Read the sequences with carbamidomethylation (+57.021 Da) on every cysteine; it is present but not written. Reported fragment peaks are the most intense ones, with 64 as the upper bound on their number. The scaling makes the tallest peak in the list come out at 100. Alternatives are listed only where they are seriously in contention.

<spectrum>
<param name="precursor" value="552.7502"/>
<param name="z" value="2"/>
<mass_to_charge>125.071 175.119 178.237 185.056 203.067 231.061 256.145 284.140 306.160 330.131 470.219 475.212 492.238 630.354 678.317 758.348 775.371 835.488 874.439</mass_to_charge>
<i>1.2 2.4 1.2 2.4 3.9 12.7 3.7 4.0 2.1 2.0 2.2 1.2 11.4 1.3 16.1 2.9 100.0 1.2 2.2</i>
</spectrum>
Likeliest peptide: DDVPWWMR - 99%
Molecular formula: C51H69N13O13S | Calculated monoisotopic mass: 1103.4859 Da | Bond coverage: 6 of 7 | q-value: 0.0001 | Residues the ladder does not order: none
Fragment matches: 175.119 [y1+ +R]; 306.160 [y2+ +M]; 492.238 [y3+ +W]; 678.317 [y4+ +W]; 775.371 [y5+ +P]; 874.439 [y6+ +V]; 231.061 [b2+ +DD]; 330.131 [b3+ +V]; 475.212 [y3-NH3+]; 758.348 [y5-NH3+]; 203.067 [a2+]; 256.145 [int. PW-CO]; 284.140 [int. PW]; 470.219 [int. PWW]

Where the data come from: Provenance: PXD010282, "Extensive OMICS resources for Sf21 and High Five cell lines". Species in the dataset: Spodoptera frugiperda and Trichoplusia ni. Recorded for this sample: strain: High Five; material: cells; extract: tryptic peptides, high pH reversed-phase prefractionated; method: MaxQuant Andromeda peak list, HCD FTMS. enzyme=trypsin. These are deconvoluted peaks, so an ion of higher charge, the precursor included, can appear at its 1+ m/z.